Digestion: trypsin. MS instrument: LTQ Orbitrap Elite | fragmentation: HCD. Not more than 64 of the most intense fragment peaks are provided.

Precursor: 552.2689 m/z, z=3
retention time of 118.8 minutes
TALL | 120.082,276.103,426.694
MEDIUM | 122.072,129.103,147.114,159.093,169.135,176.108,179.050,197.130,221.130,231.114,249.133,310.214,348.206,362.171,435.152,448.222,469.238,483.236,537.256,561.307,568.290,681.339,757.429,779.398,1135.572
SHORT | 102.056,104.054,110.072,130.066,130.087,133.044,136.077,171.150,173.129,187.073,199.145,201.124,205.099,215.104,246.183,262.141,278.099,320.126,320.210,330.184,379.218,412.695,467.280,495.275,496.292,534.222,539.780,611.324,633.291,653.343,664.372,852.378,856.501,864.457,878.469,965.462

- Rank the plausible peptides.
  1) RGEGHWEILGIMPC(cam)	almost certain

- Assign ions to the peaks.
  102.056 immonium E
104.054 immonium M
110.072 immonium H
133.044 immonium C(cam)
159.093 immonium W
179.050 y1
187.073 internal GE
276.103 y2
362.171 b6²⁺
426.694 b7²⁺
483.236 b8²⁺
537.256 b5
539.780 b9²⁺
568.290 b10²⁺
852.378 b7
965.462 b8
1135.572 b10

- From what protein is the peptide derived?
  Plasma membrane ATPase 1 (PMA1, P28877), residues 496 to 509.

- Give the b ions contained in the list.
  b5, b6, b7, b8, b9 and b10.